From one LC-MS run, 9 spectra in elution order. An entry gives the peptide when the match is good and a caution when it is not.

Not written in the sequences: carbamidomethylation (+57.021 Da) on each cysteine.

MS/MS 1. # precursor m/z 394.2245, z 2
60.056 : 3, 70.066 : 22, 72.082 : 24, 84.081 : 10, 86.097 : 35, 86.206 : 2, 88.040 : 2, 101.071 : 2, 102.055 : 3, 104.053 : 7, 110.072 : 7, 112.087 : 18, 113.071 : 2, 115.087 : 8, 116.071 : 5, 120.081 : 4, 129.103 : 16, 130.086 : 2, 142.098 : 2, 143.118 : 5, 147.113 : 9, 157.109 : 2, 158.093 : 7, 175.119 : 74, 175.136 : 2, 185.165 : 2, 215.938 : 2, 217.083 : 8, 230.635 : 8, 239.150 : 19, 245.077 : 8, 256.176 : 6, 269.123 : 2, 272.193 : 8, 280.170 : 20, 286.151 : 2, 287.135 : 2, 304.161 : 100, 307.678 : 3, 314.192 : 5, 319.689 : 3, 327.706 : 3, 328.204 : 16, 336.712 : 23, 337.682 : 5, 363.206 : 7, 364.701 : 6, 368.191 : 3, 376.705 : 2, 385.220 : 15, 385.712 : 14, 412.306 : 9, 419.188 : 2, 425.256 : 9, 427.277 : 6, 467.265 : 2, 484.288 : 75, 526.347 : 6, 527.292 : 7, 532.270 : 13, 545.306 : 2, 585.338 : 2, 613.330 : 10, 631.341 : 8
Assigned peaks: y1 at 175.119, y2 at 304.161, b4 at 385.220, b5 at 484.288, b6 at 613.330, y1-H2O at 157.109, y1-NH3 at 158.093, y2-H2O at 286.151, y2-NH3 at 287.135, b2-H2O at 239.150, b4-NH3 at 368.191, b5-NH3 at 467.265, a6 at 585.338, precursor-NH3²⁺ at 385.712, imm. V at 72.082, imm. K-NH3 at 84.081, imm. Q at 101.071, imm. E at 102.055, imm. R-NH3 at 112.087
Proposed peptide: KQAGVER, 85%
Modifications: none | Species: Frankia alni | Peptide ends: one end was not made by the enzyme

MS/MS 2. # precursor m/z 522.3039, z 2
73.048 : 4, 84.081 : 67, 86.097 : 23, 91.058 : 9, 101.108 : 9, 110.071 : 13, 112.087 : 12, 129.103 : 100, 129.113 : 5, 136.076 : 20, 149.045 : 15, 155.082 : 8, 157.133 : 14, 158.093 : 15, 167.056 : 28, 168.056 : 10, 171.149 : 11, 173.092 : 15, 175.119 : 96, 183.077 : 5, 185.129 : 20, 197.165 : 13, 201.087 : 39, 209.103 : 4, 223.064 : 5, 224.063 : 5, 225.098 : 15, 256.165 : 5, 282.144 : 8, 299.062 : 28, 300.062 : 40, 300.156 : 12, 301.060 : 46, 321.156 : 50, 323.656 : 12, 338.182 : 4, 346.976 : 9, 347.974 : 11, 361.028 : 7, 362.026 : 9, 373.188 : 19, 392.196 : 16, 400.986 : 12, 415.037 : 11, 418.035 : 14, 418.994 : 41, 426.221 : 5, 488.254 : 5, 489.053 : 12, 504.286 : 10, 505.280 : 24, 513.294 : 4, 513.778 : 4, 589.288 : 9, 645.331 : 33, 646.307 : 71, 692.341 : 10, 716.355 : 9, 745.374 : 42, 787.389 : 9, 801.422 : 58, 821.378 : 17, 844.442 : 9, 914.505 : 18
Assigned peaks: y1 at 175.119, y7 at 645.331, y9 at 801.422, y10 at 914.505, y1-NH3 at 158.093, a1 at 101.108, precursor-NH3²⁺ at 513.294, imm. K-NH3 at 84.081, imm. L/I at 86.097, imm. R-NH3 at 112.087, imm. R at 129.113
Proposed peptide: KIGVGAGSPTR with an M+1 precursor, 80%

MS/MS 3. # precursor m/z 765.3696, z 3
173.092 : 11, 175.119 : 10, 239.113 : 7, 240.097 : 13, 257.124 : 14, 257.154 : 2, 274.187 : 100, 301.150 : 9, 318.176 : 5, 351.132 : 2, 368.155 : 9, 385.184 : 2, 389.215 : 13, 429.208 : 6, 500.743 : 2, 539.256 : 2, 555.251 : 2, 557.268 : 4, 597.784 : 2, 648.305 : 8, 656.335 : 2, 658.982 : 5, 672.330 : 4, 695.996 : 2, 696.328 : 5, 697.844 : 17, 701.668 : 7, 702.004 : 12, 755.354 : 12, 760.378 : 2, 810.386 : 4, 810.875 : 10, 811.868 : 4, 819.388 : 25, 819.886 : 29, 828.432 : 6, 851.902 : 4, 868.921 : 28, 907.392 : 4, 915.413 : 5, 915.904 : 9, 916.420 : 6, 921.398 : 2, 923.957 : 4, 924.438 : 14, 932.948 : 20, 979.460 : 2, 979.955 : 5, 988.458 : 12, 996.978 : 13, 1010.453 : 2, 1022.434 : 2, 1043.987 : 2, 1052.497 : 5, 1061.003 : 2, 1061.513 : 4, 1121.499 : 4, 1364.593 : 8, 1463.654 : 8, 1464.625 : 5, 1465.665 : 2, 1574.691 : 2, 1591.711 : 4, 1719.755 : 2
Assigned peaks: nothing assigned
Proposed peptide: unassigned

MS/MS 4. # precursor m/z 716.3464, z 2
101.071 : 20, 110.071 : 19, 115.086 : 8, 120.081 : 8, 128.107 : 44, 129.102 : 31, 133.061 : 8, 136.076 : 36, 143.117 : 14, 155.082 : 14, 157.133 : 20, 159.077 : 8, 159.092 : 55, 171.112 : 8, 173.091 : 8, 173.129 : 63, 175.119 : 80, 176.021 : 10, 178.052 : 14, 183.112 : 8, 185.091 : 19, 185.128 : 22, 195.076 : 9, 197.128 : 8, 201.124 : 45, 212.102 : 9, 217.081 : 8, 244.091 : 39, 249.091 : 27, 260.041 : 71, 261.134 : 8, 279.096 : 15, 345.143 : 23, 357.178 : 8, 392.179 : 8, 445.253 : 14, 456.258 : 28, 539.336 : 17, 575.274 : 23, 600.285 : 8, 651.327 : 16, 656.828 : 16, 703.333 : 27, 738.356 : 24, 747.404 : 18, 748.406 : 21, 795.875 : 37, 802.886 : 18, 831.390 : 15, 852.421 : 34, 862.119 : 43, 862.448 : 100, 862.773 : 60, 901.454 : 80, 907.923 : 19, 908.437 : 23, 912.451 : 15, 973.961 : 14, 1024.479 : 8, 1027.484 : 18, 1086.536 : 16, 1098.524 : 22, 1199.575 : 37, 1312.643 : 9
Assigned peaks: y1 at 175.119, y4 at 456.258, y8 at 901.454, y10 at 1086.536, b2 at 159.077, imm. Q at 101.071, imm. Y at 136.076, imm. W at 159.092
Proposed peptide: SAWGQPAYNPPSR with an M+1 precursor, 65%

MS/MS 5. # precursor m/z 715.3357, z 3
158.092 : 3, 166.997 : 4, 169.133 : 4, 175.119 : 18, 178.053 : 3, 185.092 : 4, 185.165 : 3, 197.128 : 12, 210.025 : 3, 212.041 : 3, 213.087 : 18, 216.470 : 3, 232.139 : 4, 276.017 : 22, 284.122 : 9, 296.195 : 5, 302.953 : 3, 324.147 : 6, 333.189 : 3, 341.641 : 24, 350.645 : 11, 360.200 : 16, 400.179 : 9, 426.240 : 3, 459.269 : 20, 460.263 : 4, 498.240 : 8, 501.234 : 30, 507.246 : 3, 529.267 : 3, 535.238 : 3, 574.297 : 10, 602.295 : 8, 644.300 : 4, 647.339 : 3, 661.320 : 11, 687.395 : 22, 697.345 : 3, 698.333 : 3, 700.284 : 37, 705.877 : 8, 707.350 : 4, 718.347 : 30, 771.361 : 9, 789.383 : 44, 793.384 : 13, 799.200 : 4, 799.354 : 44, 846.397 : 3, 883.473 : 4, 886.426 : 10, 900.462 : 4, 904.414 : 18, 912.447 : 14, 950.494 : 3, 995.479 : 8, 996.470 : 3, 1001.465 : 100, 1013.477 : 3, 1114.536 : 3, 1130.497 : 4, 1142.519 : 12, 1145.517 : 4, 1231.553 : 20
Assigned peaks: y1 at 175.119, y2 at 232.139, y4 at 360.200, y5 at 459.269, y6 at 574.297, y7 at 661.320, y8 at 718.347, y9 at 789.383, y10 at 904.414, y11 at 1001.465, y11²⁺ at 501.234, y12 at 1130.497, y13 at 1231.553, y17²⁺ at 846.397, b2 at 324.147, b6 at 700.284, b6²⁺ at 350.645, b7 at 799.354, b7²⁺ at 400.179, b8 at 912.447, b9 at 1013.477, b9²⁺ at 507.246, b10 at 1142.519, y1-NH3 at 158.092, y7-NH3 at 644.300, y9-H2O at 771.361, b5-H2O at 535.238, b6-H2O²⁺ at 341.641, b9-H2O at 995.479, b9-H2O²⁺ at 498.240, a10 at 1114.536, internal-PD-CO at 185.092, internal-PD at 213.087, internal-PDA at 284.122
Proposed peptide: HWGATM[+15.9949]VLTEPDAGSDVGAGR with an M+1 precursor, 99%
Modifications: oxidation on M6 | Species: Frankia alni

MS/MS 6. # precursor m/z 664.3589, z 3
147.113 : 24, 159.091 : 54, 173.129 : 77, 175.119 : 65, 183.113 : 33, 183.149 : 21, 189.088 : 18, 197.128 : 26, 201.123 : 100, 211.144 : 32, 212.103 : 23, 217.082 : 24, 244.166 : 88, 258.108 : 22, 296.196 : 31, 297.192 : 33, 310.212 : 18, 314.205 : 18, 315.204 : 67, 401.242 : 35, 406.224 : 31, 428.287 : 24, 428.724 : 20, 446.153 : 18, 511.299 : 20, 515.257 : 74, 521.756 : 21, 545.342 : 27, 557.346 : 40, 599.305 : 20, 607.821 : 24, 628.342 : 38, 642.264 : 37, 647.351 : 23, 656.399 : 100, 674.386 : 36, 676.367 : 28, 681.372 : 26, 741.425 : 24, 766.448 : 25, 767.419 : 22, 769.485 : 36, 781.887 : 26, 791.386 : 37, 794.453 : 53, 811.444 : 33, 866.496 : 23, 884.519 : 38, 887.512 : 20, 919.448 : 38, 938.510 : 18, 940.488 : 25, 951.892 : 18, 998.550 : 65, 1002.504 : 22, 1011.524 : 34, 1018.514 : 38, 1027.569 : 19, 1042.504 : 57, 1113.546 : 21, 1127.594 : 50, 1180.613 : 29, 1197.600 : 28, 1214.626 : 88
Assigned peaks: y1 at 175.119, y5 at 545.342, y6 at 674.386, y7 at 811.444, y7²⁺ at 406.224, y8 at 940.488, y9 at 1011.524, y10 at 1197.600, y10²⁺ at 599.305, b7 at 681.372, b8 at 794.453, b11 at 1180.613, imm. W at 159.091
Proposed peptide: GDRLPAALWAEHEALVSR, 90%
Modifications: none | Species: Frankia alni | Peptide ends: one end was not made by the enzyme

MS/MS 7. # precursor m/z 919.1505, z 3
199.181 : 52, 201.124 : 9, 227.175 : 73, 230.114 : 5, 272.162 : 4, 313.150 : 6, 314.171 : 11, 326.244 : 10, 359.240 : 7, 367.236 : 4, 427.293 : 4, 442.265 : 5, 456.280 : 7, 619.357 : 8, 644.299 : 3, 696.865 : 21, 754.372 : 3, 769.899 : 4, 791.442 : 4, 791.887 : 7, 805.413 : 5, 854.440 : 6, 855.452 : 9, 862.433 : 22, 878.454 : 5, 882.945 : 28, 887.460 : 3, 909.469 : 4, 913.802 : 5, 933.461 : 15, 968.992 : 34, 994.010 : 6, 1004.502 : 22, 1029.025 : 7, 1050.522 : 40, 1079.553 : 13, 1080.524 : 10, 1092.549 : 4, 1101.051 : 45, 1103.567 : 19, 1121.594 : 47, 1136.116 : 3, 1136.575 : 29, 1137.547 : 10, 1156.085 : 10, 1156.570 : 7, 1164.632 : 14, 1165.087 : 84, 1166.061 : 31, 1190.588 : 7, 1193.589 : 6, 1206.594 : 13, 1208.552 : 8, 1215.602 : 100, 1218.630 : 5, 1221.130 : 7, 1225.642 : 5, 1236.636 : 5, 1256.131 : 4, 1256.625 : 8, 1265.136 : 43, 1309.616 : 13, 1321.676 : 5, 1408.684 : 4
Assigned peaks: y3 at 359.240, y5 at 619.357, y7 at 791.442, y11 at 1121.594, y12 at 1236.636, y13²⁺ at 696.865, y14²⁺ at 754.372, y16²⁺ at 854.440, y17²⁺ at 882.945, y19²⁺ at 968.992, y20²⁺ at 1050.522, y21²⁺ at 1101.051, y22²⁺ at 1136.575, y23²⁺ at 1165.087, y24²⁺ at 1215.602, y25²⁺ at 1265.136, y26²⁺ at 1321.676, b2 at 227.175, b3 at 326.244, b4 at 427.293, y18-H2O²⁺ at 909.469, y23-NH3²⁺ at 1156.570, y24-H2O²⁺ at 1206.594, y25-H2O²⁺ at 1256.131, y25-NH3²⁺ at 1256.625, b24-NH3²⁺ at 1190.588, a2 at 199.181, internal-VT at 201.124, internal-TGA at 230.114
Proposed peptide: LLVTGATYTAGSIDRN[+0.9840]GTTATAPYLAR, 98%
Modifications: deamidation on N16 | Species: Frankia alni

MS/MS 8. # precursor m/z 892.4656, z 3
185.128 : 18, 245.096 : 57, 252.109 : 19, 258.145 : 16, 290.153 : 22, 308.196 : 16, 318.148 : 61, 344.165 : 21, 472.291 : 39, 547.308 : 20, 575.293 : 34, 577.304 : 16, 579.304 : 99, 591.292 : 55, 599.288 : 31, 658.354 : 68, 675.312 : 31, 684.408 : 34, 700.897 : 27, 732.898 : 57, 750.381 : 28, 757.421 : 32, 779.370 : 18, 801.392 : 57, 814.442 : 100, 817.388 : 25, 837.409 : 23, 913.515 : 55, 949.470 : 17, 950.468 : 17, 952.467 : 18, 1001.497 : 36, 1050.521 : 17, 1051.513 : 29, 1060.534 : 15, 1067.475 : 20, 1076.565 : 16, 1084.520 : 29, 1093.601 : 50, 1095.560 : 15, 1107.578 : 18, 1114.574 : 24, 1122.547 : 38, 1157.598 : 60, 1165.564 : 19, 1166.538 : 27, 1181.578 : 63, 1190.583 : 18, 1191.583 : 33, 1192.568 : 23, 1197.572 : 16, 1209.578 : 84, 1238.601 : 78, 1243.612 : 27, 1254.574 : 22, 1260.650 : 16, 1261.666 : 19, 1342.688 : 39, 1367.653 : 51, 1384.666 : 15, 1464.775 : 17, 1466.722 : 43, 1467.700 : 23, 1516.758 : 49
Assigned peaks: y4 at 472.291, y6 at 658.354, y7 at 757.421, y8 at 814.442, y9 at 913.515, y10 at 1060.534, y11 at 1157.598, y11²⁺ at 579.304, y14 at 1464.775, y14²⁺ at 732.898, y21²⁺ at 1107.578, b3 at 258.145, b11 at 1122.547, b12 at 1209.578, b15 at 1516.758, y11-CH4SO at 1093.601, y11-CH4SO²⁺ at 547.308, y14-CH4SO²⁺ at 700.897, a12 at 1181.578, internal-PPL at 308.196, internal-PM[+15.9949]V at 344.165
Proposed peptide: SAVDSPVSEHLSPPLPM[+15.9949]VGVGEPLSR with an M+2 precursor, 90%
Modifications: oxidation on M17 | Species: Frankia alni

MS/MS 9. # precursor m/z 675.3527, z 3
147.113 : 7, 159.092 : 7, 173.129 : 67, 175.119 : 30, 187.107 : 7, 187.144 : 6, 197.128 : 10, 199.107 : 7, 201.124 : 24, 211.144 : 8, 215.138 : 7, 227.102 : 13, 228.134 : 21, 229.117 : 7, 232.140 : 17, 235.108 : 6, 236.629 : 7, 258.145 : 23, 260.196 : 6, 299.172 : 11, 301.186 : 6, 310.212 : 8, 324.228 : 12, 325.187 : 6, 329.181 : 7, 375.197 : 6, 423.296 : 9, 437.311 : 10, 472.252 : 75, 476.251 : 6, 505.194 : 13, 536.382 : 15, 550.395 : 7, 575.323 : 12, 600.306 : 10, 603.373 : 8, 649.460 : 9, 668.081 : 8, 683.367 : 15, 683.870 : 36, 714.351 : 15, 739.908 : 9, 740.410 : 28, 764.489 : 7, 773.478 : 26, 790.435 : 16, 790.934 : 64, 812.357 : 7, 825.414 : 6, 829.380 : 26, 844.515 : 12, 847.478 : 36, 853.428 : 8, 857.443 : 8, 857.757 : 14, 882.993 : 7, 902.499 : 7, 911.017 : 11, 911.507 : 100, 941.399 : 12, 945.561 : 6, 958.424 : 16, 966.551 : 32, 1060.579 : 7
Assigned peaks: y1 at 175.119, y3 at 375.197, y4 at 472.252, y4²⁺ at 236.629, y5 at 600.306, y6 at 714.351, y7 at 829.380, y8 at 958.424, b2 at 197.128, b3 at 310.212, b4 at 423.296, b5 at 536.382, b6 at 649.460, b7 at 764.489, b9 at 966.551, y7-NH3 at 812.357, y8-NH3 at 941.399, internal-PLL at 324.228, internal-PLLL at 437.311, internal-PLLLL at 550.395
Proposed peptide: VPLLLLDSDVEDNQPAER with an M+1 precursor, 99%
Modifications: none | Species: Frankia alni

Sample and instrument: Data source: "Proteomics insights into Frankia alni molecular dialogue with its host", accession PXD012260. Species of origin: Frankia alni ACN14a. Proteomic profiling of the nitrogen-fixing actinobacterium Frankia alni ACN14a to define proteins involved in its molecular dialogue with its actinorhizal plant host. Sample details: strain: ACN14a. Digestion of the proteins employed trypsin. Data acquired on Q Exactive.